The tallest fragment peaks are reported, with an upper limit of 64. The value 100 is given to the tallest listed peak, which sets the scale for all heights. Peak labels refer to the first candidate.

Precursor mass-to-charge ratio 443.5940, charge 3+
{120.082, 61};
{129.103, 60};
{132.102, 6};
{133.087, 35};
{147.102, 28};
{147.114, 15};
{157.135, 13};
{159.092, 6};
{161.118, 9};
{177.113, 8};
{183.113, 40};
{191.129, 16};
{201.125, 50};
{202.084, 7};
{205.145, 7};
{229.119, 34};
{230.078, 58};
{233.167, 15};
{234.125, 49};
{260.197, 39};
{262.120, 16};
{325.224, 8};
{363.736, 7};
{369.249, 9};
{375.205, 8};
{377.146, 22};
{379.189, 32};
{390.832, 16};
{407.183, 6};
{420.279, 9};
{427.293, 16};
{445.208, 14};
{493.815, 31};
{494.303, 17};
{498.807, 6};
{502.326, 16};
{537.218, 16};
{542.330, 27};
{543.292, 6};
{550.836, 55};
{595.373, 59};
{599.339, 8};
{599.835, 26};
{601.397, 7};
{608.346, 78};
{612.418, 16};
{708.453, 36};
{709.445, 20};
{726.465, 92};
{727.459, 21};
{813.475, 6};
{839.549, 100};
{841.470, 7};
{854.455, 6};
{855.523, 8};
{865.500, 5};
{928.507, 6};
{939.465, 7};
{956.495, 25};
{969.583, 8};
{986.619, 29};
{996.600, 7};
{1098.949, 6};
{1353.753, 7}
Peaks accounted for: y7 at 839.549, y6 at 726.465, y10++ at 608.346, Imm-F at 120.082, internal-DN at 230.078, y9++ at 550.836, a2 at 201.125, internal-NF-CO at 234.125, y2 at 260.197, b2 at 229.119, y8++ at 493.815, y8 at 986.619, y10-NH3++ at 599.835, internal-DNF at 377.146, y6-NH3 at 709.445, internal-NF at 262.120, y5 at 612.418, y7++ at 420.279, internal-PVK at 325.224, internal-NFI at 375.205, b10++ at 599.339, y8-NH3 at 969.583, y6++ at 363.736, internal-DN-CO at 202.084, y1 at 132.102
Proposed sequence: LDNFINRPVKL
Est. probability: 0.99
Alternatives: nothing close
Elemental formula: C61H101N17O16
Monoisotopic mass: 1327.7612 Da
Intensity explained: 56%
Bond coverage: 8 of 10
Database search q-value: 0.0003
Protein's organism: Escherichia coli
Measured neutral mass: 1327.760 Da
Termini: one end was not made by the enzyme

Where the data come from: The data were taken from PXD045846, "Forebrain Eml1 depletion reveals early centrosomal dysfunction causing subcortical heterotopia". The sample originates from Mus musculus. Conditions of this sample: strain: Neuro2A; material: cells; genotype: BioID-EML1 T243A mutant; treatment: biotin; dose: 0.05 mM; extract: streptavidin pull-down of biotinylated proteins. Digestion: trypsin. For these measurements the instrument was Q Exactive and fragmentation was done by HCD.